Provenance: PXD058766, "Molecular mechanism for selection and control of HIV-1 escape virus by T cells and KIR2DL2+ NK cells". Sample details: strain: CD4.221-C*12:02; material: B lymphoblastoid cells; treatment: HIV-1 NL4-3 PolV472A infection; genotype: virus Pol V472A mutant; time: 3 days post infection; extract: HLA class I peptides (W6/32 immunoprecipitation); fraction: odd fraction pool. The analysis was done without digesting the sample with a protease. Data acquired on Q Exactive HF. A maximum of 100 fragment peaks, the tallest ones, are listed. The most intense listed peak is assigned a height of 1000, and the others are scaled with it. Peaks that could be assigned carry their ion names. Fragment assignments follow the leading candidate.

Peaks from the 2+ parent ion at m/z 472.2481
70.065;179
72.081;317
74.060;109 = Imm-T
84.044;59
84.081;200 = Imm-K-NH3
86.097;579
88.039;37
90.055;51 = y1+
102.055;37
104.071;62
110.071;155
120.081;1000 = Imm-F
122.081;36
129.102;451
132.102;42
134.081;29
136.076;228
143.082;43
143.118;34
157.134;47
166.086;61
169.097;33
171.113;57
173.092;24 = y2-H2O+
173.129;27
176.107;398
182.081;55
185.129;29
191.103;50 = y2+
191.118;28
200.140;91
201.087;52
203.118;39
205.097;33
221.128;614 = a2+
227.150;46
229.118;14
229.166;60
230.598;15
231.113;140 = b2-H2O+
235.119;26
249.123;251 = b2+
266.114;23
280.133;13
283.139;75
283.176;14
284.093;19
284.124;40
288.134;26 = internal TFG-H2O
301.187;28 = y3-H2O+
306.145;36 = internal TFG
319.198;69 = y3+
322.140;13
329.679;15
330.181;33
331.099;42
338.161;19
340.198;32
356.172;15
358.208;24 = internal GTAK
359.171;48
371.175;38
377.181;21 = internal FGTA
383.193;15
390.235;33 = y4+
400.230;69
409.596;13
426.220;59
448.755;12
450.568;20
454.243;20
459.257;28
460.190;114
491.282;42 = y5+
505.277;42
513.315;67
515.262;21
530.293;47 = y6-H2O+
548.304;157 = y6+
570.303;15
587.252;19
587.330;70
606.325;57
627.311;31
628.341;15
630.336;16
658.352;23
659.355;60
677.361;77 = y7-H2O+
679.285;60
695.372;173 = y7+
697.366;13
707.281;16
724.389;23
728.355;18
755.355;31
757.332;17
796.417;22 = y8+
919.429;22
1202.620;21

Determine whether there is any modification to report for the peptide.
No.

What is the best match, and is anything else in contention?
FTFGTAKTA [99%]

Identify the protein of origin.
Nuclear pore glycoprotein p62 (NUP62, P37198, Homo sapiens), residues 16 to 24.